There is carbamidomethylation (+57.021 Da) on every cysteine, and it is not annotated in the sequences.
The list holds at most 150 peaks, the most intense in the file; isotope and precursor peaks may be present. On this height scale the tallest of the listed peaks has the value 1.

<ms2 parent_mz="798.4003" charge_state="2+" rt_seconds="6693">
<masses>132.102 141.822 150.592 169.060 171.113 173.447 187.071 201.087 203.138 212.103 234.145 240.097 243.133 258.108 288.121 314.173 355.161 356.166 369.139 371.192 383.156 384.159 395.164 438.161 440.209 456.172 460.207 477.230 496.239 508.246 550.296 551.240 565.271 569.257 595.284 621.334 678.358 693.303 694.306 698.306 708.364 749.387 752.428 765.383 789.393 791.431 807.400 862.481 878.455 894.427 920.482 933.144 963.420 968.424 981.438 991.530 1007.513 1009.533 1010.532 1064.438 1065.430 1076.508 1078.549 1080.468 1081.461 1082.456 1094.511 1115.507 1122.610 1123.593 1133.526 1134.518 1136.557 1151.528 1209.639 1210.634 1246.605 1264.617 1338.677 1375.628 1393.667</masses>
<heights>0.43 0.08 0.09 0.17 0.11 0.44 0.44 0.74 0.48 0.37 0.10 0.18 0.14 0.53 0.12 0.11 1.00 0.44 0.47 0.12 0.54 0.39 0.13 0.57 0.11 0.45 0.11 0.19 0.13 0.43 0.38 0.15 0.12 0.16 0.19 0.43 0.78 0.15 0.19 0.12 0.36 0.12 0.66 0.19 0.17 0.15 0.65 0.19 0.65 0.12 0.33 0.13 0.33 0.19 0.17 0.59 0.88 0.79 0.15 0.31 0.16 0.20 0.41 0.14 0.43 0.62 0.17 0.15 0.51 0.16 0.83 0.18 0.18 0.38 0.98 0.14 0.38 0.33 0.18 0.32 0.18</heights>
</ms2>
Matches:
1. EGAESLEQHLGLEAL | 99%
Modifications: none; Theoretical neutral mass: 1594.7839 Da; Backbone bonds with an ion: 12 of 14; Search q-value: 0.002; Precursor neutral mass: 1594.786 Da; Order taken from the database: E1-G2, E7-Q8
Fragment matches:
y(1) +L: 132.102
y(2) +A: 203.138
y(7): 752.428
y(9) +EQ: 1009.533
y(10) +L: 1122.610
y(11) +S: 1209.639
y(12) +E: 1338.677
b(2) +EG: 187.071
b(3) +A: 258.108
b(9): 981.438
b(10) +L: 1094.511
b(11) +G: 1151.528
b(12) +L: 1264.617
b(13) +E: 1393.667
y(3)-H2O: 314.173
y(8)-H2O: 862.481
y(9)-H2O: 991.530
b(2)-H2O: 169.060
b(3)-H2O: 240.097
b(4)-H2O: 369.139
b(5)-H2O: 456.172
b(6)-H2O: 569.257
b(7)-H2O: 698.306
b(9)-H2O: 963.420
b(10)-H2O: 1076.508
b(11)-H2O: 1133.526
b(12)-H2O: 1246.605
b(13)-H2O: 1375.628
precursor-H2O²⁺: 789.393
int(LG): 171.113
int(AE): 201.087
int(LE): 243.133
int(LEQ): 371.192
int(EQH): 395.164
int(LEQH): 508.246
y(9) iso1: 1010.532
y(11) iso1: 1210.634

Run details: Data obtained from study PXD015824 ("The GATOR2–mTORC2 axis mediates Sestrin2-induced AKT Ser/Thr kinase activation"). Material from Homo sapiens was analysed. Sample conditions: strain: HepG2; material: cell lysate; extract: anti-Flag pull-down; time: 24 h after adenovirus. The proteins had been digested by trypsin. Fragment spectra were generated by HCD and measured on Orbitrap Fusion.